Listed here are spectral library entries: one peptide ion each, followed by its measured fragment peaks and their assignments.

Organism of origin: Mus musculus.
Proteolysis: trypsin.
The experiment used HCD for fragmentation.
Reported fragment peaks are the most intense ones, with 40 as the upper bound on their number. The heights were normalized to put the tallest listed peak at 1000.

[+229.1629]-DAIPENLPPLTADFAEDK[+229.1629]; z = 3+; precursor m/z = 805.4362
- (102.055, 106) "imm E"
- (110.071, 121)
- (120.081, 354) "imm F"
- (136.075, 107)
- (167.081, 65)
- (169.097, 95)
- (175.119, 87)
- (183.149, 100) "int IP-CO"
- (195.112, 76) "int PP"
- (211.144, 73) "int IP"
- (216.042, 94)
- (227.102, 98) "int PE"
- (230.169, 452) "tag ion"
- (248.180, 182)
- (341.144, 196) "int PEN"
- (345.196, 123) "b1"
- (376.274, 439) "y1"
- (388.239, 72) "a2"
- (416.234, 356) "b2"
- (463.306, 119)
- (491.300, 151) "y2"
- (501.321, 136) "a3"
- (529.317, 1000) "b3"
- (595.309, 113) "int PPLTAD"
- (620.346, 157) "y3"
- (634.339, 243)
- (691.378, 134) "y4"
- (716.878, 107) "y11++"
- (755.411, 152) "b5"
- (770.394, 117)
- (838.456, 137) "y5"
- (869.457, 377) "b6"
- (953.474, 111) "y6"
- (982.538, 252) "b7"
- (1024.502, 127) "y7"
- (1081.518, 78)
- (1125.555, 120) "y8"
- (1210.557, 103)
- (1335.692, 112) "y10"
- (1432.740, 66) "y11"
P(correct): 99%

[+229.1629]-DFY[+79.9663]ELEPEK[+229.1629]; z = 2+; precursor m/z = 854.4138
- (100.076, 257)
- (102.055, 1000) "imm E"
- (102.091, 312)
- (103.039, 82)
- (111.044, 117)
- (113.060, 251)
- (120.080, 265) "imm F"
- (133.085, 143)
- (136.061, 72)
- (136.075, 115) "imm Y"
- (144.065, 72)
- (146.044, 549)
- (147.020, 71)
- (149.036, 264)
- (149.080, 99)
- (162.075, 80)
- (167.046, 76)
- (172.060, 86)
- (175.118, 118)
- (187.096, 82)
- (187.128, 74)
- (190.070, 267)
- (218.101, 73)
- (230.169, 670) "tag ion"
- (241.081, 81)
- (345.195, 279) "b1"
- (376.274, 262) "y1"
- (436.015, 78)
- (602.368, 657) "y3"
- (814.437, 150)
- (864.331, 144) "b4"
- (977.415, 119) "b5"
- (1106.453, 106) "b6"
P(correct): 99%